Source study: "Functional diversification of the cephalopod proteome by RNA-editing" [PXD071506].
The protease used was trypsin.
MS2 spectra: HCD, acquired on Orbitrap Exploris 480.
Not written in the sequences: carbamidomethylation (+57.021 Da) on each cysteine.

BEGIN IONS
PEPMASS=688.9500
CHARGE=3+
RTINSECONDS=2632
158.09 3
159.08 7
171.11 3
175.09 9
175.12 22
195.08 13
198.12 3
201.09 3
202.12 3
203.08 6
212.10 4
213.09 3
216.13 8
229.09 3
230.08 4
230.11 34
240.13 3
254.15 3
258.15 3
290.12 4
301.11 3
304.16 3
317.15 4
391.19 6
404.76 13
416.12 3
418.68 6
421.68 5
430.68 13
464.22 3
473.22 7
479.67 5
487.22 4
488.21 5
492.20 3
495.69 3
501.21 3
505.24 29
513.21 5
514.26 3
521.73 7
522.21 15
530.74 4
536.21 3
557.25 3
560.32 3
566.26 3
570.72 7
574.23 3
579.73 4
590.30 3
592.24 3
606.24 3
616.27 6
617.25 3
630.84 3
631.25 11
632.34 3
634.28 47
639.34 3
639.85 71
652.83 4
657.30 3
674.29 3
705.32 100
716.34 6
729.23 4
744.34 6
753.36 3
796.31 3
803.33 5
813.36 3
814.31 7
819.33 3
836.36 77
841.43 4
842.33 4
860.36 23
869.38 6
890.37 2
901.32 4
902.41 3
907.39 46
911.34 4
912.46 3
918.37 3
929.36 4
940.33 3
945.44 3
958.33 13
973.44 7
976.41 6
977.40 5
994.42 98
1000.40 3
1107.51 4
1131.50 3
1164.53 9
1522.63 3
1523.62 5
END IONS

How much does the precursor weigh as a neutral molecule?
Subtract 1.00728 from the m/z and multiply the result by 3: 2063.828 Da.

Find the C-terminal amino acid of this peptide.
Arginine (R)

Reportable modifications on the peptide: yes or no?
Yes, modified as follows: phosphorylation on S5.

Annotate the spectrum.
705.32 [y6]; 994.42 [y9]; 836.36 [y7]; 634.28 [y5]; 907.39 [y8]; 230.11 [b2]; 505.24 [y4]; 860.36 [b8-H3PO4]; 175.12 [y1]; 958.33 [b8]; 430.68 [b8-H3PO4++]; 175.09 [AM-CO internal]; 1164.53 [y11]; 216.13 [SK internal]; 159.08 [SA internal]; 973.44 [b9-H3PO4]; 570.72 [b10-H2O++]; 418.68 [y7++]; 203.08 [AM internal]; 976.41 [y9-H2O]; 391.19 [y3]; 616.27 [y5-H2O]; 869.38 [y16-H3PO4++]; 803.33 [b7-H3PO4]; 1523.62 [y14-H3PO4 isotope]; 977.40 [y9-NH3]; 488.21 [y4-NH3]; 479.67 [b8++]; 212.10 [b2-H2O]; 579.73 [b10++]; 487.22 [y4-H2O]; 1107.51 [y10]; 530.74 [b10-H3PO4++]; 290.12 [SAM internal]; 901.32 [b7]; 317.15 [b3]; 1131.50 [b11-H3PO4]; 240.13 [GIS-H2O internal]; 1522.63 [y14-H3PO4]; 213.09 [b2-NH3]; 171.11 [GI internal]; 202.12 [a2]; 819.33 [y7-NH3]; 918.37 [y16++]; 158.09 [y1-NH3]; 304.16 [y2]; 566.26 [b11-H3PO4++]; 674.29 [b6-H3PO4]; 536.21 [b9++]; 617.25 [y5-NH3]; 201.09 [AE internal]; 198.12 [SK-H2O internal]; 606.24 [b11-H2O++]; 514.26 [b5-H3PO4]; 258.15 [GIS internal]; 890.37 [y8-NH3]

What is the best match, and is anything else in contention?
1) TQSKS[Phospho]CEGISAMAENSER	95%

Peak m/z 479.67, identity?
That's b8++ at m/z 479.67, in other words the first 8 residues (TQSKSCEG), charge 2+.